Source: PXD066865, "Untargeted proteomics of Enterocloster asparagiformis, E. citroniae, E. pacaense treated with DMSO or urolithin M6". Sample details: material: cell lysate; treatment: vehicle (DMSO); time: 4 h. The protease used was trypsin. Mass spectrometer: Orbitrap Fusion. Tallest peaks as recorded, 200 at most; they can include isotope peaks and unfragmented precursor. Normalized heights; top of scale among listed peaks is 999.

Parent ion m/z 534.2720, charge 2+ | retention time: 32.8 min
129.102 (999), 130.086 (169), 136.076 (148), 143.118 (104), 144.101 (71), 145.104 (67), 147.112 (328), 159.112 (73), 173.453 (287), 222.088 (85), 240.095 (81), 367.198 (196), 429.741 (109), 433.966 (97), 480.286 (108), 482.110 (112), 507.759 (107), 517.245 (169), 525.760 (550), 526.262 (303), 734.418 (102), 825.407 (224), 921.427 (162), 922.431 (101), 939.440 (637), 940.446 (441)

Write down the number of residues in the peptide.
It has 9 residues.

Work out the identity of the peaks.
y1 +K = 147.11, y3 +GY = 367.20, y4 +I = 480.29, y7 +EDT = 825.41, y8 +N = 939.44, b8 = 921.43, y1-H2O = 129.10, y1-NH3 = 130.09, precursor-NH3^2+ = 525.76, imm. Y = 136.08, precursor-NH3^2+ iso1 = 526.26, b8 iso1 = 922.43, y8 iso1 = 940.45

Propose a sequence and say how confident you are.
KNEDTIGYK 0.99

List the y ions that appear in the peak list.
y1, y3, y4, y7 and y8.

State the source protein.
GmrSD restriction endonucleases N-terminal domain-containing protein (CLOSTASPAR_00631, C0CUU2, [Clostridium] asparagiforme), residues 18 to 26.